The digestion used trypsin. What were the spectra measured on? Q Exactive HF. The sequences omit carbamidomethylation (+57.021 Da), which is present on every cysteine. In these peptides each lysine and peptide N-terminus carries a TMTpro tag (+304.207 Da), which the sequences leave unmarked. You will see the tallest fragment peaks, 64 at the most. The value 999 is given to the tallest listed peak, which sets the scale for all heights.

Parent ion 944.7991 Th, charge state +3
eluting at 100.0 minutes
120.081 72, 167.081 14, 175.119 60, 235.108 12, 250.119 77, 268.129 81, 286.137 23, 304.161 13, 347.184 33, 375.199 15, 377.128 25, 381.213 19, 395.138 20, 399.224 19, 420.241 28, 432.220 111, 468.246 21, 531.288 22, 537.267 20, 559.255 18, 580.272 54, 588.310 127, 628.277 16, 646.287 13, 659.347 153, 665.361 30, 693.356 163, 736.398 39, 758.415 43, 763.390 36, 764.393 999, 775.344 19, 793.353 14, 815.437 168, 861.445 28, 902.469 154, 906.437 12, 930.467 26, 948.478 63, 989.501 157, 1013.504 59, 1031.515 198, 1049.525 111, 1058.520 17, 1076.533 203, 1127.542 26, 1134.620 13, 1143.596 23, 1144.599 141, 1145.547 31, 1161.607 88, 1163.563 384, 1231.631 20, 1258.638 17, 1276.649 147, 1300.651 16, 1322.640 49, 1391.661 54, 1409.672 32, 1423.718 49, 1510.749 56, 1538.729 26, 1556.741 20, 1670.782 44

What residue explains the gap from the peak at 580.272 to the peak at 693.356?
The separation is 113.084, consistent with leucine or isoleucine (L/I) at residue mass 113.084.

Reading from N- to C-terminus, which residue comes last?
The residue is arginine (R).

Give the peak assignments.
120.08  imm. F
175.12  y1
235.11  int. SF
268.13  int. PST-H2O
286.14  int. PST
304.16  y2
375.20  y3
377.13  int. CSF-H2O
395.14  int. CSF
399.22  int. PSTL
420.24  b1
432.22  y4
531.29  y5
559.26  int. PSTLC
580.27  b2
588.31  y6
646.29  int. PSTLCS
659.35  y7
665.36  a3
693.36  b3
736.40  a4
758.42  y8
764.39  b4
815.44  y9
861.45  b5
902.47  y10
930.47  b6-H2O
948.48  b6
989.50  y11
1031.52  b7-H2O
1049.53  b7
1058.52  y12-H2O
1076.53  y12
1144.60  b8-H2O
1145.55  y13-H2O
1163.56  y13
1258.64  y14-H2O
1276.65  y14
1322.64  b9
1391.66  b10-H2O
1409.67  b10
1423.72  y15
1510.75  y16
1538.73  b11-H2O
1556.74  b11
1670.78  y17

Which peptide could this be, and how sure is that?
- DCLAPSTLCSFLSSSSGVAGVGAER, 99%